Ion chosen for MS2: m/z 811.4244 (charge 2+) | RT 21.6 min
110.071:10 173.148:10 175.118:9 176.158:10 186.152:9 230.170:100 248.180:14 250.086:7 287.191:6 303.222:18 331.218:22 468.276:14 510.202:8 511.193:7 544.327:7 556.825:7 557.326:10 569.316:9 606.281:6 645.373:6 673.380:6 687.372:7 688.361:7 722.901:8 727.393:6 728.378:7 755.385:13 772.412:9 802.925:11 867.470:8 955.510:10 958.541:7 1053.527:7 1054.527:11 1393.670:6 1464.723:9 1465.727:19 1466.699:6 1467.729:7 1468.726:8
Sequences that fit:
- (tmt)-THTGEK(tmt)PYAC(cam) | high
PTMs: a TMT 6/10/11-plex tag on the N-terminus, a TMT 6/10/11-plex tag on K6 and carbamidomethylation on C10; Error: +0.4 ppm; Matched intensity: 57%; Backbone bonds with an ion: 6 of 9; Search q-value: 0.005; Precursor neutral mass: 1620.834 Da
Peak identities:
m/z 230.170: cleaved tag
m/z 331.218: b1
m/z 303.222: a1
m/z 468.276: b2
m/z 755.385: b5
m/z 802.925: parent-NH3^2
m/z 557.326: b6^2+i
m/z 110.071: imm. H
m/z 569.316: b3
m/z 867.470: y5
m/z 510.202: y4
m/z 1053.527: y7
m/z 556.825: b6^2
m/z 250.086: y2
m/z 544.327: GEK(tmt) internal
m/z 645.373: TGEK(tmt) internal
m/z 727.393: a5

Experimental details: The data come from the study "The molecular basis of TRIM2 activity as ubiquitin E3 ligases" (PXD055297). The study covers Homo sapiens and Mus musculus. Conditions of this sample: method: TMT isobaric labelling, high pH reversed-phase fractionation, nanoLC-MS/MS DDA; fraction: fraction 10. The proteins underwent trypsin digestion. The data were collected using HCD fragmentation.